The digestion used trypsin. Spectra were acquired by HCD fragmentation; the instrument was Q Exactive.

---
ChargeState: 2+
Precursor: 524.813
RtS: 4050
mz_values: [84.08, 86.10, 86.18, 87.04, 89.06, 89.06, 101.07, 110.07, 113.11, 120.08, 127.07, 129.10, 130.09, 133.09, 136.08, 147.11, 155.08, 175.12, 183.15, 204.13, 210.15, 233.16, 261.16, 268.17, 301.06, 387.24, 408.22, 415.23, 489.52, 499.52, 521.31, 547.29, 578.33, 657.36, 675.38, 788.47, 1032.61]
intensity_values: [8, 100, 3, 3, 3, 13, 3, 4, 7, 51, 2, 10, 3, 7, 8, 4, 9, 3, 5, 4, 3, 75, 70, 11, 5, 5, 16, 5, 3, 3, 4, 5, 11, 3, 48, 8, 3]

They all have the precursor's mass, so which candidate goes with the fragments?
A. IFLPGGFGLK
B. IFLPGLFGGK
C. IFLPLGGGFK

B

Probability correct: 99%
Fragment ions: {"immonium K-NH3": 84.08, "immonium L/I": 86.10, "immonium F": 120.08, "y1-H2O": 129.10, "y1-NH3": 130.09, "y1": 147.11, "int. PG": 155.08, "y2": 204.13, "a2": 233.16, "b2": 261.16, "int. LPG": 268.17, "y4": 408.22, "int. FLPG": 415.23, "y5": 521.31, "y6": 578.33, "y7": 675.38, "b7": 788.47}